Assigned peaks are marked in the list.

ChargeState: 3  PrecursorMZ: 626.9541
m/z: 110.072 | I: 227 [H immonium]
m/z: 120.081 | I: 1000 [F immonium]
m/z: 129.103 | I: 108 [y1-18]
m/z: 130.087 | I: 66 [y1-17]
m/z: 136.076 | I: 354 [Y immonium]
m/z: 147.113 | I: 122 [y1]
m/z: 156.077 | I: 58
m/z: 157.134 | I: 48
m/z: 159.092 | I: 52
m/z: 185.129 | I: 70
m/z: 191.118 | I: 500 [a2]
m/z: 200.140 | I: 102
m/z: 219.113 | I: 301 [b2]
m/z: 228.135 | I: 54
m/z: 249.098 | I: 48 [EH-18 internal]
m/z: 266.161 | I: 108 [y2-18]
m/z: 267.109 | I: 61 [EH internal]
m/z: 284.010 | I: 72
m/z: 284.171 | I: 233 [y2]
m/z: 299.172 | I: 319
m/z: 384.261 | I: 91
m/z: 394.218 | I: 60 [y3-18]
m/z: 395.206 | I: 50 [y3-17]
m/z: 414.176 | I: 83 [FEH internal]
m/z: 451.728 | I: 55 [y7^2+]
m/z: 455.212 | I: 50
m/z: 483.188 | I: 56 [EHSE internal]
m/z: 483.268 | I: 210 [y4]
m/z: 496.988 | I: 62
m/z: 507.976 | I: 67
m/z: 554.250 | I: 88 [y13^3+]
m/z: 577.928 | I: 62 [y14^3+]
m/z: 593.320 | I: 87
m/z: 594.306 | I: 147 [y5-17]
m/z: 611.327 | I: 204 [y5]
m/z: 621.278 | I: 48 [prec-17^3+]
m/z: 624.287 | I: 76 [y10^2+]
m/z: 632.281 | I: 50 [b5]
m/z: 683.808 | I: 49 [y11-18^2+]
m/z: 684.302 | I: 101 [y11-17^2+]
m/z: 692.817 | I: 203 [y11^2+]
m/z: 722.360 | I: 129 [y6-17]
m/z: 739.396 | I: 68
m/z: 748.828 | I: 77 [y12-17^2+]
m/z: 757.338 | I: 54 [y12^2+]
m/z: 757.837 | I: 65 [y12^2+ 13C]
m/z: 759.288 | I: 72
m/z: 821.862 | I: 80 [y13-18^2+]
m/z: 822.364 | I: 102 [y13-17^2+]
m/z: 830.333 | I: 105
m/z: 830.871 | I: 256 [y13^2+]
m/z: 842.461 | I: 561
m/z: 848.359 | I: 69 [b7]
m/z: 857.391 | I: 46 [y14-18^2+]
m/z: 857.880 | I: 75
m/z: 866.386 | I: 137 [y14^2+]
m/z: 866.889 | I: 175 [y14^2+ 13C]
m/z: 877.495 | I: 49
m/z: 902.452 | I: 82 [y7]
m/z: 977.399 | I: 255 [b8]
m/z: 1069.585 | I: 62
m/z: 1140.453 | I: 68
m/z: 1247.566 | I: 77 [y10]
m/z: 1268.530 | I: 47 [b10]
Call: FAFEHSEEYQQAQHK
Match probability: 99%
Modifications: none
Formula: C84H115N23O27
Calculated mass: 1877.8333 Da
Precursor mass error: +3.8 ppm
Cleavages seen: 11 of 14
Organism: Homo sapiens
Order not shown by the fragments: S6-E7, Y9-Q10, A12-Q13

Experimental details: Sampled organism(s): Homo sapiens. These are HCD spectra.